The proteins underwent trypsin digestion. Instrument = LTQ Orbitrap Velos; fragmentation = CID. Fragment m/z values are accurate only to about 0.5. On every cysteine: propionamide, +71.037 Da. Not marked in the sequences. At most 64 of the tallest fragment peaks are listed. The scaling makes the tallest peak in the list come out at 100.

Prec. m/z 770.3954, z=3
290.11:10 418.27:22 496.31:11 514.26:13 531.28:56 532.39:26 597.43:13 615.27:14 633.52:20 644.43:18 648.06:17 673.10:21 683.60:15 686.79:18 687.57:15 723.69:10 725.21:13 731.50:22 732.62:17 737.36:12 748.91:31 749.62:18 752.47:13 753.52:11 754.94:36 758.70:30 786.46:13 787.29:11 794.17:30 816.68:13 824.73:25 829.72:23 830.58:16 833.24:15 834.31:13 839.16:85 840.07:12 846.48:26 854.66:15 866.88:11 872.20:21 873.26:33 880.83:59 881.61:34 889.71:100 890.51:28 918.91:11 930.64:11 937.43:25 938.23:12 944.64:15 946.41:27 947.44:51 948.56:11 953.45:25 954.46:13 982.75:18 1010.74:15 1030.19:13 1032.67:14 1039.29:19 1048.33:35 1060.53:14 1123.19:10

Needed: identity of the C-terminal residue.
Arginine, i.e. R.

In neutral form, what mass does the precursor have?
A neutral mass of 2308.164 Da follows from (m/z − 1.00728) × 3.

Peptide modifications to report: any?
Yes - oxidation on M12.

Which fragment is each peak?
290.11 → y2
418.27 → y3
531.28 → y4
644.43 → y5
731.50 → y6
846.48 → y7
947.44 → y8
1060.53 → y9
648.06 → y11 2+
683.60 → y12 2+
839.16 → y15 2+
889.71 → y16 2+
982.75 → y18 2+
1048.33 → y19 2+
633.52 → b6
944.64 → b9
1010.74 → b19 2+
673.10 → b13-H2O 2+
514.26 → b5-H2O or y4-NH3
948.56 → y8 iso1

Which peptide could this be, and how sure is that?
LTMSVTPTLASM(ox)LTDSLLQDR - 0.99

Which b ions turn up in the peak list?
b6, b9 and b19.